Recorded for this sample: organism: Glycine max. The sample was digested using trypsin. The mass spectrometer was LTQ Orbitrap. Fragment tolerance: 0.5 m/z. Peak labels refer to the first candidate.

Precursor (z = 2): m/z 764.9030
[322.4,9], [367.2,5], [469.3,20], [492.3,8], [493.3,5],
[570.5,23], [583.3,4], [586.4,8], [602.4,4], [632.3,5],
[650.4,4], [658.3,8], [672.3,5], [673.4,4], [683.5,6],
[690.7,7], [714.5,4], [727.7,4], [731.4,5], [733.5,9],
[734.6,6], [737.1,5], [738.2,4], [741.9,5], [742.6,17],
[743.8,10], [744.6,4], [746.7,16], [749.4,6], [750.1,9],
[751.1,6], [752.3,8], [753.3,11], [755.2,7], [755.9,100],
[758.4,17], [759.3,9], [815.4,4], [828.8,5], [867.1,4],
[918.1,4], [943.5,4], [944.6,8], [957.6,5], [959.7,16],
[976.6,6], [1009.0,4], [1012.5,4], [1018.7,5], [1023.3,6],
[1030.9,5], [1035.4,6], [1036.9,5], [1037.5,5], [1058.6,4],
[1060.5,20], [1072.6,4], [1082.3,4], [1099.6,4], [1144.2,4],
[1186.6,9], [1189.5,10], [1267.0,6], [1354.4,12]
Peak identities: 322.4 = y(2)+ +FR, 469.3 = y(3)+ +F, 570.5 = y(4)+ +T, 683.5 = y(5)+ +L, 1012.5 = y(8)+ +SEL, 1099.6 = y(9)+ +S, 1186.6 = y(10)+ +S, 733.5 = b(8)+, 959.7 = b(10)+ +LL, 1060.5 = b(11)+ +T, 586.4 = b(7)-H2O+, 1189.5 = b(12)-H2O+, 755.9 = parent-H2O++
Best candidate: AVATSSSELLTFFR
Confidence: 0.99
Mods: none; Calculated mass: 1527.7933 Da; Precursor neutral mass: 1527.791 Da; Residues whose order the peaks leave open: A1-T4, S7-E8, F13-R14